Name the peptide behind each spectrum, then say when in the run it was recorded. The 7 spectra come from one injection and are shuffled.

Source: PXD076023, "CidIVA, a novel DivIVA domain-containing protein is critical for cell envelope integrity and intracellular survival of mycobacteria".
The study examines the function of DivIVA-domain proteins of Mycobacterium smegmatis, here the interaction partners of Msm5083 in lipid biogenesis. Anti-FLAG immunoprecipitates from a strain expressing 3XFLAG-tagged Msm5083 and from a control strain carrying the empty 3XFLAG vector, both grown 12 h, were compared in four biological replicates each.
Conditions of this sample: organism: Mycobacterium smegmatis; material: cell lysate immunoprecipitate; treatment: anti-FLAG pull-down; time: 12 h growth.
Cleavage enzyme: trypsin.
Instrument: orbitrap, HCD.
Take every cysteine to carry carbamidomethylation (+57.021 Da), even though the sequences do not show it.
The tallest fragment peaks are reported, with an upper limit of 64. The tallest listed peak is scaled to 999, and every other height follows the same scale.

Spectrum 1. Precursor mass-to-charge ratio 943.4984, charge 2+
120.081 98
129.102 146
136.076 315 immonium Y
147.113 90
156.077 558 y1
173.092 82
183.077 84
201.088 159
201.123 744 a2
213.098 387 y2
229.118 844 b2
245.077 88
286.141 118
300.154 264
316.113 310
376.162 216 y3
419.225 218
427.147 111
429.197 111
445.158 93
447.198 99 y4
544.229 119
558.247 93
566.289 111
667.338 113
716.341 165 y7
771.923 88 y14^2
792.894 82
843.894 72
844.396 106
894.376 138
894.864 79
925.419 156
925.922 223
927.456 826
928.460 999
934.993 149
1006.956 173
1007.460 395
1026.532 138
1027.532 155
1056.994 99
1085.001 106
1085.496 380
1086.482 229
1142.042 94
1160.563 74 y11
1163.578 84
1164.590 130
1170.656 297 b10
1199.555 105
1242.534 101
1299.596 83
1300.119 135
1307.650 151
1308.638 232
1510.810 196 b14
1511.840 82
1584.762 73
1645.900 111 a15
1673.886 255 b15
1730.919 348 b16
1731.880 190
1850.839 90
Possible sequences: {"DLDLLRPIYAPTAAYGH": "99%"}
Eluted at 48.8 min

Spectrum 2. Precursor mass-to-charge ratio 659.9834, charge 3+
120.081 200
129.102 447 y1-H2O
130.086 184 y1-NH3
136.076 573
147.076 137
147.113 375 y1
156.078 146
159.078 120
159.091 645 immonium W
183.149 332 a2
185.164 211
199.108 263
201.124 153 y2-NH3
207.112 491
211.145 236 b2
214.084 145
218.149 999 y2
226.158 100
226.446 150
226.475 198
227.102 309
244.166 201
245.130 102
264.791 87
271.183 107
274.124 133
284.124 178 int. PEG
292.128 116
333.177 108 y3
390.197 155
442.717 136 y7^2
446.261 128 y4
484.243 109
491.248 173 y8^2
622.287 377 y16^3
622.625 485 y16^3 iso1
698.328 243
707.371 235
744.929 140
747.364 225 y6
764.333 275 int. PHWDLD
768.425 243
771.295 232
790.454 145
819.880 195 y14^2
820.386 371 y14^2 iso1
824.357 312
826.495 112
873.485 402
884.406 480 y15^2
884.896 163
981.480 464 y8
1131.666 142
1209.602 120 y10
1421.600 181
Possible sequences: {"LPEGWDADLPHWDLDAK": "99%"}
Eluted at 48.1 min

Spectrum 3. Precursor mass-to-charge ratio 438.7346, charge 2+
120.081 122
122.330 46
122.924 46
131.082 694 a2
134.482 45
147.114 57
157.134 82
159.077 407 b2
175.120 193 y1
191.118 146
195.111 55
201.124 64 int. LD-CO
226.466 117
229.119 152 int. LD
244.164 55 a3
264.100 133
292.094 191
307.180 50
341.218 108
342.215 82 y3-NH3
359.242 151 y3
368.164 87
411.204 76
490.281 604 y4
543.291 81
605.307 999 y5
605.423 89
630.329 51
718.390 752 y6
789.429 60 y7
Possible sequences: {"SALDMALR": "99%"}
Eluted at 29.1 min

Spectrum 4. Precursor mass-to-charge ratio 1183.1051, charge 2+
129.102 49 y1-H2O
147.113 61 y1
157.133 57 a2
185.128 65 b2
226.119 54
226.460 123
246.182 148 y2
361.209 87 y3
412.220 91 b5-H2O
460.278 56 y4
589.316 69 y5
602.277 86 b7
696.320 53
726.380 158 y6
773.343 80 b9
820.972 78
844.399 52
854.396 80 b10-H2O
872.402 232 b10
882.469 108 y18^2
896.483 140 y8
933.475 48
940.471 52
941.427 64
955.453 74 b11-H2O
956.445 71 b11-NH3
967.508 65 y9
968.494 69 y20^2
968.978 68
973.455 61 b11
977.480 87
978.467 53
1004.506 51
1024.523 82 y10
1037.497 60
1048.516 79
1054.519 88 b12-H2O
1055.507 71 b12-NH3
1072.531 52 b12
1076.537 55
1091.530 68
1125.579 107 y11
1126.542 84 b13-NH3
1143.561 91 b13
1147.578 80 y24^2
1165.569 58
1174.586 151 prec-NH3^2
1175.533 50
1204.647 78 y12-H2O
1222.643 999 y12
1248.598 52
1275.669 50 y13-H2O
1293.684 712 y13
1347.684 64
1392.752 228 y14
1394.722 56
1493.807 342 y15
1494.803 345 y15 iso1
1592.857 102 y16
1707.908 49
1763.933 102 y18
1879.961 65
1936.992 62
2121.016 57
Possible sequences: {"ALSSAGN[Deamidated]GNVTVAPTGAGIHEVDVK": "98%"}
Eluted at 32.3 min

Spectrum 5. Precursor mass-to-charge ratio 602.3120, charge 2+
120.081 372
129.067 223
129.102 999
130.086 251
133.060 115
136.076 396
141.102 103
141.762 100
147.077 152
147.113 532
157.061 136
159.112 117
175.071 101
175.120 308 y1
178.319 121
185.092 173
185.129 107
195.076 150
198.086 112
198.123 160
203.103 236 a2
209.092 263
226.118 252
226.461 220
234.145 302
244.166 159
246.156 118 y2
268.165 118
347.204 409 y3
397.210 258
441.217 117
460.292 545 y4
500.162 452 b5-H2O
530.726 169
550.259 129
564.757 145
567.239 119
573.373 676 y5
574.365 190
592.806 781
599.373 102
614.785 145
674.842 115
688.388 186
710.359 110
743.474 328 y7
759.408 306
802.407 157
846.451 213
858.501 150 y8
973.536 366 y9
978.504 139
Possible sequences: {"ETDDGLLITAR": "99%"}
Eluted at 30.4 min

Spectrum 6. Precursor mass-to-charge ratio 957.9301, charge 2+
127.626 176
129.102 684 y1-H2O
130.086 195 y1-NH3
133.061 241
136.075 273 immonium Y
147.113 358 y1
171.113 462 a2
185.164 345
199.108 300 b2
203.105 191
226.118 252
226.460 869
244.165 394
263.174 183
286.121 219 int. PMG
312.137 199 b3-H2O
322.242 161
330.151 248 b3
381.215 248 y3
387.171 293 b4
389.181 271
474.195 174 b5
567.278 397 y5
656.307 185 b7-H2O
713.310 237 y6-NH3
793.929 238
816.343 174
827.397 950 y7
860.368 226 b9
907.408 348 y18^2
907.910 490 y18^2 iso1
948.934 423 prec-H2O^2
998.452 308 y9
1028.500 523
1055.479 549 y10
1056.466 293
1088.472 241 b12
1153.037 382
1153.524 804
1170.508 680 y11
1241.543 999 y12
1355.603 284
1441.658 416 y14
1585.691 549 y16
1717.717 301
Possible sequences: {"TPMGSSLAN[Deamidated]GGNPYGESFK": "98%"}
Eluted at 33.2 min

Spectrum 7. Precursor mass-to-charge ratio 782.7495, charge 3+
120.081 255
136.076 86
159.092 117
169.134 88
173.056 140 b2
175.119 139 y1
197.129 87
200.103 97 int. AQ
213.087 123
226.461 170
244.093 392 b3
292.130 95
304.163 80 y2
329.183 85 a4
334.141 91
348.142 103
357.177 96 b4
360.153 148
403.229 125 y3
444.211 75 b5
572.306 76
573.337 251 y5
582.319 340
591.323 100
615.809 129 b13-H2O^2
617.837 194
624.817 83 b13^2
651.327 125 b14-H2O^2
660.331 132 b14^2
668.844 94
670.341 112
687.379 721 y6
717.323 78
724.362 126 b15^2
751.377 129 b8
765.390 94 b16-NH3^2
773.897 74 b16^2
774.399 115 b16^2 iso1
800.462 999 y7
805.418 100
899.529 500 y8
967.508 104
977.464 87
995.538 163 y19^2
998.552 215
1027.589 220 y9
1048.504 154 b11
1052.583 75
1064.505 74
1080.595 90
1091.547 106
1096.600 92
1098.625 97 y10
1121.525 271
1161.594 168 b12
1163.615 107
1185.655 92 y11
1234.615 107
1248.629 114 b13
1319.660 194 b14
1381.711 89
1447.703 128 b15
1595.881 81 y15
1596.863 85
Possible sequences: {"N[Deamidated]GALSGIHPAELSAQVLNGLVER": "98%"}
Eluted at 53.0 min